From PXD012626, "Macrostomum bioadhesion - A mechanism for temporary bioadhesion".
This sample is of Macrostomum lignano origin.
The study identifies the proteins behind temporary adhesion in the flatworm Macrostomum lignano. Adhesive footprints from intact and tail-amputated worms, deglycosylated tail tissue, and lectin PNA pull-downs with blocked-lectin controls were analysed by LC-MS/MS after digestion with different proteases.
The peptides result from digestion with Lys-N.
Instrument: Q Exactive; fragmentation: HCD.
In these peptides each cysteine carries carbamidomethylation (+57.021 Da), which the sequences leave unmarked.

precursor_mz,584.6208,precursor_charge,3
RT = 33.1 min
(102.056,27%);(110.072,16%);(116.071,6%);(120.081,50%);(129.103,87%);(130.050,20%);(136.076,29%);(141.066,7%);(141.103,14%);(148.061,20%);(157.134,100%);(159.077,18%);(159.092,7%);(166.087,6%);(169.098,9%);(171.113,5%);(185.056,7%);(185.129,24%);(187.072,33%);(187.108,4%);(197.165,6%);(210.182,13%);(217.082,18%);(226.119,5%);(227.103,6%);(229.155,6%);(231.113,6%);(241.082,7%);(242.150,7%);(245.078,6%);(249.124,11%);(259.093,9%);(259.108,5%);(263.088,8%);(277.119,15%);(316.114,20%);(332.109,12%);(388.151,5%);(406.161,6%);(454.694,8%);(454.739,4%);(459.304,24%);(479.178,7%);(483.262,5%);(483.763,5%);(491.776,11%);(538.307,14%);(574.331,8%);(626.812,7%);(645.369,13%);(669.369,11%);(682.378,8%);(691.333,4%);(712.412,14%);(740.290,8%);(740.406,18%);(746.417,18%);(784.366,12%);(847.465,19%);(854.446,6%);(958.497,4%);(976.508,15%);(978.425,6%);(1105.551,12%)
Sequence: ALGEEFEETTADGRKV
Confidence: 0.99
Mass error: +1.8 ppm | Cleavages seen: 11 of 15 | Neutral mass: 1750.841 Da | Peptide ends: one end was not made by the enzyme
Matched peaks: 157.134 (a2); 120.081 (Imm-F); 102.056 (Imm-E); 185.129 (b2); 459.304 (y4); 316.114 (internal GEE); 847.465 (y8); 746.417 (y7); 976.508 (y9); 645.369 (y6); 784.366 (y14 2+); 1105.551 (y10); 574.331 (y5); 242.150 (b3); 626.812 (y11 2+); 229.155 (y2-NH3); 406.161 (internal EEF); 388.151 (internal EEF-H2O); 691.333 (y12 2+); 958.497 (y9-H2O)